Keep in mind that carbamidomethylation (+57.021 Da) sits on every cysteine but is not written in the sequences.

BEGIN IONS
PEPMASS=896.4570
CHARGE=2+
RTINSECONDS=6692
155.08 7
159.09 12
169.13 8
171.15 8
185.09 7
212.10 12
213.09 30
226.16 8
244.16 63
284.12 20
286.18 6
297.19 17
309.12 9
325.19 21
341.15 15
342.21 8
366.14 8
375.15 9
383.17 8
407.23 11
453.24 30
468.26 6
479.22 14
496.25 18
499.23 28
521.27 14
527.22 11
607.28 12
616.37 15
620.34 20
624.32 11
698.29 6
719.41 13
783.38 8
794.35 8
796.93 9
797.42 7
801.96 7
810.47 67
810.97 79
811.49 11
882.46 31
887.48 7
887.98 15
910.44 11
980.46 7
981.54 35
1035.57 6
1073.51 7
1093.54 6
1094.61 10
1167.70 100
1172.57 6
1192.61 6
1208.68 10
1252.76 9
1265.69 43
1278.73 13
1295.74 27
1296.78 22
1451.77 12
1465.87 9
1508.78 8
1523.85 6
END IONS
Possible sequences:
#1 PDAGWGNLVYVVNYPK: very strong, 99%
Formula: C85H122N20O23
Share of listed intensity explained: 40%
Backbone bonds with an ion: 13 of 15
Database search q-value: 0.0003
Annotation: 244.16 = y2, 1265.69 = y11, 981.54 = y8, 882.46 = y7, 213.09 = b2, 499.23 = a5, 284.12 = b3, 620.34 = y5, 341.15 = b4, 521.27 = y4, 719.41 = y6, 1451.77 = y12, 159.09 = Imm-W, 407.23 = y3, 527.22 = b5, 910.44 = b9, 1094.61 = y9, 1208.68 = y10, 1508.78 = y13, 226.16 = y2-H2O, 794.35 = b8-NH3, 1073.51 = b10, 185.09 = a2, 1172.57 = b11, 698.29 = b7

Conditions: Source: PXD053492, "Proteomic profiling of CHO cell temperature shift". Species sampled: Cricetulus griseus. Conditions of this sample: strain: CHO-K1 (monoclonal antibody producing); material: cells; medium: SFM-II; treatment: temperature shift to 31 °C. Proteins were proteolysed with trypsin. Acquisition: HCD on Orbitrap Eclipse.